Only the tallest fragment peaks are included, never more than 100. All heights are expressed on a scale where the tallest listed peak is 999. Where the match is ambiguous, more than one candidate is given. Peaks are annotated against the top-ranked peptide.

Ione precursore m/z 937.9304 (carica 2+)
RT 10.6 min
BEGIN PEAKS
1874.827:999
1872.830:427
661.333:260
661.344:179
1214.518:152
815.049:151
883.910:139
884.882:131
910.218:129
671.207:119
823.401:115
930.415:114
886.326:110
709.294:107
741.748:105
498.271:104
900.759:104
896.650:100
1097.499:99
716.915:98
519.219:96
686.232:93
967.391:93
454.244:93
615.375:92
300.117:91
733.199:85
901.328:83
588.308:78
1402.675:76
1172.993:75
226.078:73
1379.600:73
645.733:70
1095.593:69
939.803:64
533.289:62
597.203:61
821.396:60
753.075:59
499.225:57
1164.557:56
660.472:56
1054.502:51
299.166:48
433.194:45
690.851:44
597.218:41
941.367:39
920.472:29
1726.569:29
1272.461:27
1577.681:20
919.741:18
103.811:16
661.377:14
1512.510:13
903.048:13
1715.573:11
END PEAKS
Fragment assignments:
mz,ion
661.333,b(5)+
1214.518,y(9)+
498.271,b(4)+
1097.499,b(8)+
967.391,b(7)-NH3+
1054.502,y(8)+
299.166,b(2)+
Peptide: [Carbamidomethyl]-LQAQYC[Carbamidomethyl]YLC[Carbamidomethyl]SENIR (0.40)
Neutral mass: 1873.846 Da

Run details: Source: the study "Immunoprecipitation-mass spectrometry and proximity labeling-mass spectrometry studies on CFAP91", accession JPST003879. This one is from Mus musculus. Conditions of this sample: method: nanoLC-MS/MS, timsTOF Pro. Digestion: trypsin.